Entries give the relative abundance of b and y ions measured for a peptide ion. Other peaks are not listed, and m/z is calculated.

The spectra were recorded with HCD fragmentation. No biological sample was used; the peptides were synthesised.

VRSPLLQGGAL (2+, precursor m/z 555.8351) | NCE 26
132.102 : 4895 y(1)
203.139 : 4014 y(2)
256.177 : 1161 b(2)
260.160 : 752 y(3)
317.182 : 2839 y(4)
333.719 : 632 b(6)++
343.209 : 873 b(3)
397.748 : 1499 b(7)++
426.259 : 2454 b(8)++
445.241 : 2649 y(5)
454.769 : 7671 b(9)++
490.288 : 5640 b(10)++
553.346 : 4058 b(5)
558.325 : 1118 y(6)
666.430 : 7944 b(6)
768.461 : 611 y(8)
794.488 : 10000 b(7)
851.510 : 3027 b(8)
855.493 : 958 y(9)
908.531 : 7861 b(9)
979.568 : 7295 b(10)

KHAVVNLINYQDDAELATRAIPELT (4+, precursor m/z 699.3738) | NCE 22
120.066 : 5000 y(1)
233.150 : 1699 y(2)
266.161 : 465 b(2)
381.735 : 1810 b(7)++
438.277 : 1683 b(8)++
459.245 : 10000 y(4)
495.298 : 1909 b(9)++
576.830 : 1619 b(10)++
640.859 : 1576 b(11)++
718.043 : 3699 b(19)+++
741.722 : 8257 b(20)+++
762.462 : 815 b(7)
779.417 : 2345 b(21)+++
855.926 : 1926 b(15)++
875.546 : 705 b(8)
889.464 : 770 y(24)+++
892.477 : 1251 b(24)+++
912.468 : 1412 b(16)++
998.510 : 876 b(18)++
1112.079 : 6211 b(20)++
1168.621 : 4382 b(21)++
1281.669 : 806 b(23)++

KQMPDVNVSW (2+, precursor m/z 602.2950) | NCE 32
205.097 : 8735 y(1)
257.161 : 456 b(2)
292.129 : 10000 y(2)
350.178 : 234 b(6)++
388.201 : 2430 b(3)
407.200 : 385 b(7)++
456.734 : 330 b(8)++
500.250 : 302 b(9)++
600.281 : 1620 b(5)
699.349 : 2617 b(6)
813.392 : 6216 b(7)
816.389 : 258 y(7)
912.461 : 3242 b(8)
999.493 : 2737 b(9)

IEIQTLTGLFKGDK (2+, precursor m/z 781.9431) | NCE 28
147.113 : 847 y(1)
243.134 : 9785 b(2)
319.161 : 2108 y(3)
356.218 : 2250 b(3)
447.256 : 1490 y(4)
484.277 : 812 b(4)
540.308 : 386 y(10)++
585.324 : 1516 b(5)
594.325 : 1650 y(5)
604.338 : 2876 y(11)++
660.880 : 10000 y(12)++
698.408 : 259 b(6)
707.409 : 923 y(6)
725.401 : 3052 y(13)++
764.430 : 4109 y(7)
865.478 : 6895 y(8)
978.562 : 4597 y(9)
1079.609 : 9072 y(10)
1207.668 : 4583 y(11)
1320.752 : 2925 y(12)
1416.773 : 466 b(13)
1449.795 : 348 y(13)

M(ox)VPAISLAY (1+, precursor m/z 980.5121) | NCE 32
182.081 : 276 y(1)
247.111 : 10000 b(2)
253.118 : 1298 y(2)
344.164 : 2100 b(3)
366.202 : 287 y(3)
415.201 : 7754 b(4)
453.234 : 633 y(4)
528.285 : 5801 b(5)
566.318 : 538 y(5)
615.317 : 2377 b(6)
728.401 : 1207 b(7)
734.408 : 6904 y(7)
799.438 : 1649 b(8)

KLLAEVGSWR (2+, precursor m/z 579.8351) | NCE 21
175.119 : 959 y(1)
242.186 : 2788 b(2)
355.270 : 1941 b(3)
426.307 : 1322 b(4)
505.252 : 2395 y(4)
515.788 : 927 y(9)++
555.350 : 1376 b(5)
604.320 : 2937 y(5)
654.419 : 1586 b(6)
711.440 : 329 b(7)
733.363 : 3308 y(6)
804.400 : 4780 y(7)
917.484 : 10000 y(8)
984.551 : 383 b(9)
1030.568 : 7827 y(9)

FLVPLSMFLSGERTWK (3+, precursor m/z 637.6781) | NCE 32
147.113 : 640 y(1)
261.160 : 9097 b(2)
333.192 : 244 y(2)
360.228 : 600 b(3)
432.222 : 141 y(7)++
434.240 : 155 y(3)
488.764 : 90 y(8)++
562.298 : 284 y(9)++
590.341 : 402 y(4)
627.819 : 209 y(10)++
671.335 : 2568 y(11)++
719.383 : 227 y(5)
727.877 : 1328 y(12)++
739.397 : 78 b(13)++
776.403 : 10000 y(13)++
776.405 : 10000 y(6)
825.937 : 2318 y(14)++
863.437 : 2756 y(7)
882.479 : 145 y(15)++
882.961 : 166 b(15)++
976.521 : 1486 y(8)
1123.589 : 1311 y(9)
1254.630 : 524 y(10)
1341.662 : 1238 y(11)
1454.746 : 256 y(12)

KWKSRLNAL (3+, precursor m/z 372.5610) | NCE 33
132.102 : 10000 y(1)
158.094 : 506 b(2)++
159.095 : 3745 imm(W)
203.139 : 1184 y(2)
315.182 : 1531 b(2)
317.182 : 294 y(3)
343.708 : 765 b(5)++
400.250 : 1136 b(6)++
401.251 : 265 y(7)++
443.277 : 1081 b(3)
457.272 : 6276 b(7)++
492.791 : 2189 b(8)++
494.290 : 191 y(8)++
673.399 : 1195 y(6)
686.410 : 266 b(5)
799.494 : 173 b(6)
801.494 : 435 y(7)
913.537 : 981 b(7)